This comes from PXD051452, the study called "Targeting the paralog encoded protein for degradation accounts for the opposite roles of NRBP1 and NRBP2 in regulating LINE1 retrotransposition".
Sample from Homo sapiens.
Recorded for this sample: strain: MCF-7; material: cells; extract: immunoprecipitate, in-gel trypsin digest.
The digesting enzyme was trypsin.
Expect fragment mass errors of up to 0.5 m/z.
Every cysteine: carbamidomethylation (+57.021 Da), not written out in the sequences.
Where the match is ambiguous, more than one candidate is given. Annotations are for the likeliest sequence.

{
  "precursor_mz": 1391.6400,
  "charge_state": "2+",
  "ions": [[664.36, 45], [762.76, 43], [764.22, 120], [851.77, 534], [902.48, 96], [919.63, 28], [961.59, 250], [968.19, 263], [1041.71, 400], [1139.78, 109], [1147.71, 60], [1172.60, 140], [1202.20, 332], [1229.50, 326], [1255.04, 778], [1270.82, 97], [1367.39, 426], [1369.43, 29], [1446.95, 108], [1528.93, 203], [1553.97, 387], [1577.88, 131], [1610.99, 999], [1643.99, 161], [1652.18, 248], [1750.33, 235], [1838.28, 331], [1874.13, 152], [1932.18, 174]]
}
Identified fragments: [(1610.99, "y15"), (1255.04, "y11"), (851.77, "y7"), (1041.71, "b9-H2O"), (1553.97, "y14"), (1838.28, "y17"), (1229.50, "b11"), (1528.93, "b14"), (1932.18, "b18"), (1643.99, "b15"), (1172.60, "b10"), (1139.78, "y10"), (919.63, "y17++")]
ID: [Delta:H(2)C(2)]-LLEDGEDFNLGDALDSSNSM[Oxidation]QTIQK
Conf.: 35%
Next best: none found